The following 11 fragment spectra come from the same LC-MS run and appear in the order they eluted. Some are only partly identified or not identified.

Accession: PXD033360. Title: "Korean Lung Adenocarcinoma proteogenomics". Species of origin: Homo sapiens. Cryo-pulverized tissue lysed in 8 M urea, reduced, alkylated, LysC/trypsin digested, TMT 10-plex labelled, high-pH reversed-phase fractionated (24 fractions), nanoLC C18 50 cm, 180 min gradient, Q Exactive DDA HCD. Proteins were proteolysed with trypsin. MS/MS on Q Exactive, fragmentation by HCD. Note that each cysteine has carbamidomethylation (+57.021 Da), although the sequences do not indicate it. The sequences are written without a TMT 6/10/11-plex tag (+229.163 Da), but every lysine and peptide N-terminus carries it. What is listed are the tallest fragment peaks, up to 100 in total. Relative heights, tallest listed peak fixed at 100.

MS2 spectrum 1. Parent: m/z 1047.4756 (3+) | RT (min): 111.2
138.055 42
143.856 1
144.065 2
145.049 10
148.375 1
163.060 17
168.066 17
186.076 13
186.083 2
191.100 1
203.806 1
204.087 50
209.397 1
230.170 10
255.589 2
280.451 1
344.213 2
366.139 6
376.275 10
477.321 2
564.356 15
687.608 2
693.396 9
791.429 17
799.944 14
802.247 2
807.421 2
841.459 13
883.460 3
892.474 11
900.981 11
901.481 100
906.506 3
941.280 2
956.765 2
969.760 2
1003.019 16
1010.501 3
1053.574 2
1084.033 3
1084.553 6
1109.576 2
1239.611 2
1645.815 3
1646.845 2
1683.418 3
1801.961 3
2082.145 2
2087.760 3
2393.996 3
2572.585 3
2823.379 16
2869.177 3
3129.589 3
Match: N[Glycan:HexNAc2Hex7]TTFNVESTK with an M+1 precursor
Confidence in the match: 90%
Alternative assignments: none
Monoisotopic mass: 3138.4002 Da
Bond coverage: 7 of 9
Peak labels: {"y1 +K": 376.28, "y2 +T": 477.32, "y3 +S": 564.36, "y4 +E": 693.40, "y7 +FNV": 1053.57, "b1 +N": 344.21, "b5": 807.42, "HexNAc fragment oxonium": 138.06, "HexNAc fragment oxonium": 144.07, "HexNAc-2H2O oxonium": 168.07, "HexNAc-H2O oxonium": 186.08, "HexNAc oxonium": 204.09, "HexHexNAc oxonium": 366.14, "Y0^2": 799.94, "Y1^2": 901.48, "Y2^2": 1003.02, "Y1": 1801.96, "cleaved tag": 230.17}

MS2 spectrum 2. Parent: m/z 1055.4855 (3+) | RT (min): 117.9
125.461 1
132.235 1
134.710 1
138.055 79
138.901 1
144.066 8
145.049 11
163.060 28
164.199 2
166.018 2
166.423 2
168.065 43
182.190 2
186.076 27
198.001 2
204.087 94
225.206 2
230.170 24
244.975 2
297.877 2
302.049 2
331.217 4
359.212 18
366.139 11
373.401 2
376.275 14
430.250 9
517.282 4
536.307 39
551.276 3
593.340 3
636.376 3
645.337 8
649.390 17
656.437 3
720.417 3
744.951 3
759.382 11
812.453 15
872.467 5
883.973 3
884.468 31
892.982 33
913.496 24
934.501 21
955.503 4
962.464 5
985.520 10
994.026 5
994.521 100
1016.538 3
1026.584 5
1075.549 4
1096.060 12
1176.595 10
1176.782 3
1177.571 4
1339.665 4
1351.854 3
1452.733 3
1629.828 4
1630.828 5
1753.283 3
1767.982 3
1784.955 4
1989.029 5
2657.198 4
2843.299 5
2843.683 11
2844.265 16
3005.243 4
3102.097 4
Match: EASQN[Glycan:HexNAc2Hex6]ITYICK with an M+1 precursor
Confidence in the match: 90%
Alternative assignments: none
Monoisotopic mass: 3162.4301 Da
Bond coverage: 10 of 10
Peak labels: {"y1 +K": 376.28, "y2 +C": 536.31, "y3 +I": 649.39, "y4 +Y": 812.45, "y5 +T": 913.50, "y6 +I": 1026.58, "b1 +E": 359.21, "b2 +A": 430.25, "b3 +S": 517.28, "b4 +Q": 645.34, "b5 +N": 759.38, "b6 +I": 872.47, "b7-H2O": 955.50, "a1": 331.22, "HexNAc fragment oxonium": 138.06, "HexNAc fragment oxonium": 144.07, "HexNAc-2H2O oxonium": 168.07, "HexNAc-H2O oxonium": 186.08, "HexNAc oxonium": 204.09, "HexHexNAc oxonium": 366.14, "Y0^2": 892.98, "Y1^2": 994.52, "Y2^2": 1096.06, "Y0": 1784.96, "cleaved tag": 230.17}

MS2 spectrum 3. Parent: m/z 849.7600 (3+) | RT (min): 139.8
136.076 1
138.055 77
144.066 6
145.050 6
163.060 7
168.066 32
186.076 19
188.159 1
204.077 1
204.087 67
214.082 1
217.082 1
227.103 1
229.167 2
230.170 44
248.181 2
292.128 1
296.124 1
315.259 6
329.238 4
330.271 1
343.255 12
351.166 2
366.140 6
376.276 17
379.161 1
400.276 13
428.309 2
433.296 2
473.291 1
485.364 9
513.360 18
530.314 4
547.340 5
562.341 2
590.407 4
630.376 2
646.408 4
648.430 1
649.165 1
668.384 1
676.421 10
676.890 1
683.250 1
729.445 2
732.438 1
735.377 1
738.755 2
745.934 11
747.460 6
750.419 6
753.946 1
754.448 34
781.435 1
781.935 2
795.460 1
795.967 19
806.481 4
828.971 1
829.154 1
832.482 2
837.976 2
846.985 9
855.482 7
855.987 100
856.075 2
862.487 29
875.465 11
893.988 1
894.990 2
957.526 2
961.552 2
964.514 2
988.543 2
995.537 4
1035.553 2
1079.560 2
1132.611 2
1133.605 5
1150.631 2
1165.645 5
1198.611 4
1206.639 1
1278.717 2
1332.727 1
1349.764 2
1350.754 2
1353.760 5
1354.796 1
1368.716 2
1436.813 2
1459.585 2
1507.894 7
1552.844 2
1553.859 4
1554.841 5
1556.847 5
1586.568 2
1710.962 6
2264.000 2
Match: LGIYADVGNK, glycosylated (about 1038 Da of glycan, composition uncertain), taking the precursor as the M+1 isotope peak
Confidence in the match: 90%
Alternative assignments: none
Peak labels: {"y1 +K": 376.28, "y3 +GN": 547.34, "y4 +V": 646.41, "y7 +YAD": 995.54, "y9 +GI": 1165.65, "b1 +L": 343.26, "b2 +G": 400.28, "b3 +I": 513.36, "b4 +Y": 676.42, "b5 +A": 747.46, "b6 +D": 862.49, "b7 +V": 961.55, "b9 +GN": 1132.61, "y2-NH3": 473.29, "y3-NH3": 530.31, "b5-H2O": 729.45, "a1": 315.26, "a3": 485.36, "a4": 648.43, "HexNAc fragment oxonium": 138.06, "HexNAc fragment oxonium": 144.07, "HexNAc-2H2O oxonium": 168.07, "HexNAc-H2O oxonium": 186.08, "HexNAc oxonium": 204.09, "HexHexNAc oxonium": 366.14, "Y0^2": 754.45, "Y1^2": 855.99, "Y2^2": 957.53, "Y0": 1507.89, "Y1": 1710.96, "immonium Y": 136.08, "cleaved tag": 230.17}

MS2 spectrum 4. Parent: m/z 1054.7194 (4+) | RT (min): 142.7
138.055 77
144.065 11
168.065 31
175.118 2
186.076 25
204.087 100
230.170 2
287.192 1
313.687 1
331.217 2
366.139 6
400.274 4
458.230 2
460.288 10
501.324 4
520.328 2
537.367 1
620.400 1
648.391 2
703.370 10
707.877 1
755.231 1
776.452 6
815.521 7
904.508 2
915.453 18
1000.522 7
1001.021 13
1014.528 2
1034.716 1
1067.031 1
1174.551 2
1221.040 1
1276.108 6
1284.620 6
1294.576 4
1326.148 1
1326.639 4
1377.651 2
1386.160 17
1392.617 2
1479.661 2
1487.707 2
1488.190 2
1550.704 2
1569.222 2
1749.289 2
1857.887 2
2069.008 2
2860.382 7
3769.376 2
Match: GLTFQQNASSMCVPDQDTAIR, glycosylated (about 1648 Da of glycan, composition uncertain)
Confidence in the match: 90%
Alternative assignments: none
Peak labels: {"y1 +R": 175.12, "y4 +TAI": 460.29, "y6 +QD": 703.37, "y8 +PD": 915.45, "y8^2": 458.23, "y9 +V": 1014.53, "y10 +C": 1174.55, "y12 +SM": 1392.62, "y13 +S": 1479.66, "y14 +A": 1550.70, "b1 +G": 287.19, "b2 +L": 400.27, "b3 +T": 501.32, "b4 +F": 648.39, "b5 +Q": 776.45, "b6 +Q": 904.51, "b11-NH3": 1377.65, "a4": 620.40, "HexNAc fragment oxonium": 138.06, "HexNAc fragment oxonium": 144.07, "HexNAc-2H2O oxonium": 168.07, "HexNAc-H2O oxonium": 186.08, "HexNAc oxonium": 204.09, "HexHexNAc oxonium": 366.14, "Y0^2": 1284.62, "Y1^2": 1386.16, "Y2^2": 1487.71, "cleaved tag": 230.17}

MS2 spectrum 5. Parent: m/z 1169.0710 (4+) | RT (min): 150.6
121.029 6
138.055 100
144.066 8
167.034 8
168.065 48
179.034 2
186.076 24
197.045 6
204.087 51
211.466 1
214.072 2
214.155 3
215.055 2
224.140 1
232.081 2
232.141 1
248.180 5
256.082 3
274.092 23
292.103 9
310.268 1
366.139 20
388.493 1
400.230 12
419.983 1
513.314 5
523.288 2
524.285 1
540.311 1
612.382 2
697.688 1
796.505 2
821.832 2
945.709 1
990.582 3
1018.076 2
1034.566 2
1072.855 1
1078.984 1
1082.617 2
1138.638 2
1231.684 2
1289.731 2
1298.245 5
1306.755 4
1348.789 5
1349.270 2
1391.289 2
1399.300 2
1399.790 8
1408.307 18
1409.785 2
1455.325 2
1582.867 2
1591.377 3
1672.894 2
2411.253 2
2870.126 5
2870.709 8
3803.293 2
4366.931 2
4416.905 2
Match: QLINALQINNTAVGHALVLPAGR, glycosylated (about 2061 Da of glycan, composition uncertain)
Confidence in the match: 90%
Alternative assignments: none
Peak labels: {"y2 +GR": 232.14, "y4 +PA": 400.23, "y5 +L": 513.31, "y6 +V": 612.38, "y8 +AL": 796.51, "y10 +GH": 990.58, "HexNAc fragment oxonium": 138.06, "HexNAc fragment oxonium": 144.07, "HexNAc-2H2O oxonium": 168.07, "HexNAc-H2O oxonium": 186.08, "HexNAc oxonium": 204.09, "HexHexNAc oxonium": 366.14, "Y0^2": 1306.76, "Y1^2": 1408.31, "Y2+Fuc^2": 1582.87}

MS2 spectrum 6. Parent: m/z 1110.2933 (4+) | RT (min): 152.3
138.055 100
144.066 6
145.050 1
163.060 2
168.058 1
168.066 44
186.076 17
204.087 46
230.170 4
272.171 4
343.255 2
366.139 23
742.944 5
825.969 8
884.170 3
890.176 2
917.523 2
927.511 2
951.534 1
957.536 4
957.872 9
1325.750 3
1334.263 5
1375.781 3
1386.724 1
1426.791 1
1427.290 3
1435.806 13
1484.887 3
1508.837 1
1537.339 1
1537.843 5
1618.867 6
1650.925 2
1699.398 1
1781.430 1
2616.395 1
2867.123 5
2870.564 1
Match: no reliable match

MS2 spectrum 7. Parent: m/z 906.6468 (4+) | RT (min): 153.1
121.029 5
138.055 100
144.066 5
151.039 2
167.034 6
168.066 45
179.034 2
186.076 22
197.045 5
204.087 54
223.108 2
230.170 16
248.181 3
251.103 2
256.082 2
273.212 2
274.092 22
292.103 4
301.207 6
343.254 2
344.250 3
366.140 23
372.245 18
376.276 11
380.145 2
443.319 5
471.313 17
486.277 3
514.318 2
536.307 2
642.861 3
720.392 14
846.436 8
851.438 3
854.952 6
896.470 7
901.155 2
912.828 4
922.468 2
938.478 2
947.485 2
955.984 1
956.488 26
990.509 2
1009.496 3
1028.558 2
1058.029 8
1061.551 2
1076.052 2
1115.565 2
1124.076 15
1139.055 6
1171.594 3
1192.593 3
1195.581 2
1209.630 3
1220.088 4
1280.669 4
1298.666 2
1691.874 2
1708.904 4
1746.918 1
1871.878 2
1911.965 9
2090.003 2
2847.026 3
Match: LGN[Glycan:HexNAc4Hex5NeuAc1]WSAMPSCK with an M+1 precursor
Confidence in the match: 90%
Alternative assignments: none
Monoisotopic mass: 3621.5613 Da
Bond coverage: 8 of 10
Peak labels: {"y1 +K": 376.28, "y2 +C": 536.31, "y4 +PS": 720.39, "y5 +M": 851.44, "y6 +A": 922.47, "y7 +S": 1009.50, "y8 +W": 1195.58, "b1 +L": 343.25, "b3 +GN": 514.32, "HexNAc fragment oxonium": 138.06, "HexNAc fragment oxonium": 144.07, "HexNAc-2H2O oxonium": 168.07, "HexNAc-H2O oxonium": 186.08, "HexNAc oxonium": 204.09, "NeuAc-H2O oxonium": 274.09, "NeuAc oxonium": 292.10, "HexHexNAc oxonium": 366.14, "Y0^2": 854.95, "Y1^2": 956.49, "Y2^2": 1058.03, "Y3^2": 1139.06, "Y4^2": 1220.09, "Y0": 1708.90, "Y1": 1911.97, "cleaved tag": 230.17}

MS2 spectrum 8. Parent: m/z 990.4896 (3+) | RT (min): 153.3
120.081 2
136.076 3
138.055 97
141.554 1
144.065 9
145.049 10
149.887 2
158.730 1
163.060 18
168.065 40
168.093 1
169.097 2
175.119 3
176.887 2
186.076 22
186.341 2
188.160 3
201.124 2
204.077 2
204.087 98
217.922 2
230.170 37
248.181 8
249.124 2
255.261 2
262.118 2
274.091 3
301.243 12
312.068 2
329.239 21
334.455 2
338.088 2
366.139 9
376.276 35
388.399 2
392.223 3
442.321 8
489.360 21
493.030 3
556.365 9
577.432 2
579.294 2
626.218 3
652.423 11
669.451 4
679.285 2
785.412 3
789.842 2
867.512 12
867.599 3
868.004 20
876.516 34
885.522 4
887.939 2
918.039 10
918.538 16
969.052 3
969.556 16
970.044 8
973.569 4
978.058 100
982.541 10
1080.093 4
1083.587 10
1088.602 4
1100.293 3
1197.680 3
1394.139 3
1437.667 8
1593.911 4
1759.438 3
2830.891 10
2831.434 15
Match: VLN[Glycan:HexNAc2Hex5]LTDNTYLK with an M+1 precursor
Confidence in the match: 90%
Alternative assignments: none
Monoisotopic mass: 2967.4463 Da
Bond coverage: 9 of 10
Peak labels: {"y1 +K": 376.28, "y2 +L": 489.36, "y3 +Y": 652.42, "y5 +NT": 867.51, "y6 +D": 982.54, "y7 +T": 1083.59, "b1 +V": 329.24, "b2 +L": 442.32, "b3 +N": 556.37, "b4 +L": 669.45, "b6 +TD": 885.52, "a1": 301.24, "HexNAc fragment oxonium": 138.06, "HexNAc fragment oxonium": 144.07, "HexNAc-2H2O oxonium": 168.07, "HexNAc-H2O oxonium": 186.08, "HexNAc oxonium": 204.09, "HexHexNAc oxonium": 366.14, "Y0^2": 876.52, "Y1^2": 978.06, "immonium Y": 136.08, "cleaved tag": 230.17}

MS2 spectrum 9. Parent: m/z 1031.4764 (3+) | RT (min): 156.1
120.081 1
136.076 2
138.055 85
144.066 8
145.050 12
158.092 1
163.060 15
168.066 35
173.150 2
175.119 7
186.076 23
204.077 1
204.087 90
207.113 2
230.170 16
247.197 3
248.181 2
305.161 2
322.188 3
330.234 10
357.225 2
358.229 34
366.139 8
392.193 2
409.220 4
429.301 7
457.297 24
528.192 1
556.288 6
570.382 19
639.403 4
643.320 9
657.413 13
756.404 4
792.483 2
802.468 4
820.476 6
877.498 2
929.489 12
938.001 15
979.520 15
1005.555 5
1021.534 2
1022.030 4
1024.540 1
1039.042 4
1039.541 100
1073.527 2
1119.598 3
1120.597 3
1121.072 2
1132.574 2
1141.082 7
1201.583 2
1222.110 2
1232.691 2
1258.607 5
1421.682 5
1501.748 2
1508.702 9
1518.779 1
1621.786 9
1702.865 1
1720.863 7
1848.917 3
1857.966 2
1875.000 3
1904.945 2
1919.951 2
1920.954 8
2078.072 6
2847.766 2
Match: QVLSYGQN[Glycan:HexNAc2Hex5]LSFSFR with an M+1 precursor
Confidence in the match: 90%
Alternative assignments: none
Monoisotopic mass: 3090.4118 Da
Bond coverage: 13 of 13
Peak labels: {"y1 +R": 175.12, "y2 +F": 322.19, "y3 +S": 409.22, "y4 +F": 556.29, "y5 +S": 643.32, "y6 +L": 756.40, "b1 +Q": 358.23, "b2 +V": 457.30, "b3 +L": 570.38, "b4 +S": 657.41, "b5 +Y": 820.48, "b6 +G": 877.50, "b7 +Q": 1005.56, "b8 +N": 1119.60, "b9 +L": 1232.69, "y1-NH3": 158.09, "y2-NH3": 305.16, "y3-NH3": 392.19, "b4-H2O": 639.40, "b5-H2O": 802.47, "a1": 330.23, "a2": 429.30, "a5": 792.48, "HexNAc fragment oxonium": 138.06, "HexNAc fragment oxonium": 144.07, "HexNAc-2H2O oxonium": 168.07, "HexNAc-H2O oxonium": 186.08, "HexNAc oxonium": 204.09, "HexHexNAc oxonium": 366.14, "Hex2HexNAc oxonium": 528.19, "Y0^2": 938.00, "Y1^2": 1039.54, "Y2^2": 1141.08, "Y3^2": 1222.11, "Y0": 1875.00, "Y1": 2078.07, "immonium F": 120.08, "immonium Y": 136.08, "cleaved tag": 230.17, "b8 isotope": 1120.60}

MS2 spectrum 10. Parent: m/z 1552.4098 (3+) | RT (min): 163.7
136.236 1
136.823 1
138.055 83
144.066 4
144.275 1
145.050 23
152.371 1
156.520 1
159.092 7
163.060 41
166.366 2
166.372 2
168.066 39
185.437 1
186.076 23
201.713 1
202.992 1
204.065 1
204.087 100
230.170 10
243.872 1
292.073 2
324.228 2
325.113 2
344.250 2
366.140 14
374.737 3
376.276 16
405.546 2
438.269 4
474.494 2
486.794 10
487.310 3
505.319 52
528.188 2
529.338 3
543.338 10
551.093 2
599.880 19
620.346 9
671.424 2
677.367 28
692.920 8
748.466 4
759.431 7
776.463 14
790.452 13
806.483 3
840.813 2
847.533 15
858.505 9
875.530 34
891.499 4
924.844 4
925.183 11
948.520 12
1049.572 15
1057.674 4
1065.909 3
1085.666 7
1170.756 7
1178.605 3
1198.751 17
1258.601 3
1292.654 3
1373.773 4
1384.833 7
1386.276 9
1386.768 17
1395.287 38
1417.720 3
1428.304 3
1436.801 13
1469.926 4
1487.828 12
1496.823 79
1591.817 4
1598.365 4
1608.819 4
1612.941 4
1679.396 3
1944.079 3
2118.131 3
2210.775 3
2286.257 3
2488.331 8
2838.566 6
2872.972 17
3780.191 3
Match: RNYIVPILWLN[Glycan:HexNAc2Hex9]ETGTIGDEK with an M+1 precursor
Confidence in the match: 90%
Alternative assignments: none
Monoisotopic mass: 4653.1871 Da
Bond coverage: 16 of 19
Peak labels: {"y1 +K": 376.28, "y2 +E": 505.32, "y3 +D": 620.35, "y4 +G": 677.37, "y5 +I": 790.45, "y6 +T": 891.50, "y7 +G": 948.52, "y8 +T": 1049.57, "y9 +E": 1178.61, "y10 +N": 1292.65, "y12 +WL": 1591.82, "b4": 776.46, "b5 +V": 875.53, "b5^2": 438.27, "b6^2 +P": 486.79, "b7 +I": 1085.67, "b7^2": 543.34, "b8 +L": 1198.75, "b8^2": 599.88, "b9 +W": 1384.83, "b9^2": 692.92, "b11^2 +LN": 806.48, "y2-H2O": 487.31, "b4-NH3": 759.43, "b5-NH3": 858.51, "a4": 748.47, "a5": 847.53, "a7": 1057.67, "a8": 1170.76, "HexNAc fragment oxonium": 138.06, "HexNAc fragment oxonium": 144.07, "HexNAc-2H2O oxonium": 168.07, "HexNAc-H2O oxonium": 186.08, "HexNAc oxonium": 204.09, "HexHexNAc oxonium": 366.14, "Hex2HexNAc oxonium": 528.19, "Y2^3": 1065.91, "Y0^2": 1395.29, "Y1^2": 1496.82, "Y2^2": 1598.37, "Y3^2": 1679.40, "internal-PIL": 324.23, "immonium W": 159.09, "cleaved tag": 230.17}

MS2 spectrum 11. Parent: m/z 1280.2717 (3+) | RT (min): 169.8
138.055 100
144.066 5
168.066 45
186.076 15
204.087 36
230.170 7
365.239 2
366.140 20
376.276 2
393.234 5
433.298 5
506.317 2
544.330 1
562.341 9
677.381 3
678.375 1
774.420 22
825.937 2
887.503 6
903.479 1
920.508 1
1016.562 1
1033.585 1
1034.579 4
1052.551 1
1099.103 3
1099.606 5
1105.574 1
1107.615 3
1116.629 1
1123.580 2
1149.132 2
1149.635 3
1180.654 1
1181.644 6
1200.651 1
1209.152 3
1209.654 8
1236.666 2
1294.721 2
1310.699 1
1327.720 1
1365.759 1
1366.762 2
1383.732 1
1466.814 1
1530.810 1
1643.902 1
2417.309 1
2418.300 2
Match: YLGN[Glycan:HexNAc4Hex5]ATAIFFLPDEGK with an M+2 precursor
Confidence in the match: 90%
Alternative assignments: none
Monoisotopic mass: 3835.7954 Da
Bond coverage: 13 of 15
Peak labels: {"y1 +K": 376.28, "y2 +G": 433.30, "y3 +E": 562.34, "y5 +PD": 774.42, "y6 +L": 887.50, "y7 +F": 1034.58, "y8 +F": 1181.64, "y9 +I": 1294.72, "y10 +A": 1365.76, "y11 +T": 1466.81, "b1 +Y": 393.23, "b2 +L": 506.32, "b4 +GN": 677.38, "b7 +ATA": 920.51, "b8 +I": 1033.59, "b9 +F": 1180.65, "b10 +F": 1327.72, "y3-H2O": 544.33, "b7-NH3": 903.48, "b8-NH3": 1016.56, "b10-NH3": 1310.70, "a1": 365.24, "HexNAc fragment oxonium": 138.06, "HexNAc fragment oxonium": 144.07, "HexNAc-2H2O oxonium": 168.07, "HexNAc-H2O oxonium": 186.08, "HexNAc oxonium": 204.09, "HexHexNAc oxonium": 366.14, "Y0^2": 1107.62, "Y1^2": 1209.15, "Y1": 2417.31, "cleaved tag": 230.17, "Y1^2 isotope": 1209.65, "y10 isotope": 1366.76, "Y1 isotope": 2418.30}